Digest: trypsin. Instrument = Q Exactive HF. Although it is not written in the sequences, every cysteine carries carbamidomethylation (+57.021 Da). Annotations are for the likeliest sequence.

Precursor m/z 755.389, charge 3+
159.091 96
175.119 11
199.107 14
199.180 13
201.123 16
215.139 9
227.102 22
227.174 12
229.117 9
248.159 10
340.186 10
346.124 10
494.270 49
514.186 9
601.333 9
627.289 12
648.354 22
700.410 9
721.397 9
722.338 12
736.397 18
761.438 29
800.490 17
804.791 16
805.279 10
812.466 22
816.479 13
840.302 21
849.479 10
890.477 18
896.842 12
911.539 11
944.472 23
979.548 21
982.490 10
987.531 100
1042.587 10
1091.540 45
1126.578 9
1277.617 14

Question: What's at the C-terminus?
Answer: K, lysine.

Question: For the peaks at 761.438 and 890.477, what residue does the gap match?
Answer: The two peaks differ by 129.039; this matches glutamate (E), residue mass 129.043.

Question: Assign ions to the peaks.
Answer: 248.16 y2 +TK, 648.35 y6, 761.44 y7 +I, 890.48 y8 +E, 987.53 y9 +P, 494.27 y9++, 601.33 b5, 700.41 b6 +V, 944.47 b8 +DE, 1091.54 b9 +F, 1277.62 b10 +W, 340.19 b3-NH3, 199.11 internal-PE-CO, 201.12 internal-IS, 215.14 internal-IT, 227.10 internal-PE, 229.12 internal-LD, 159.09 imm(W)

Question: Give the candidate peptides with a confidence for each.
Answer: KLDMIVDEFWPEISEAITK
Match confidence: very strong, 99%
Next best: none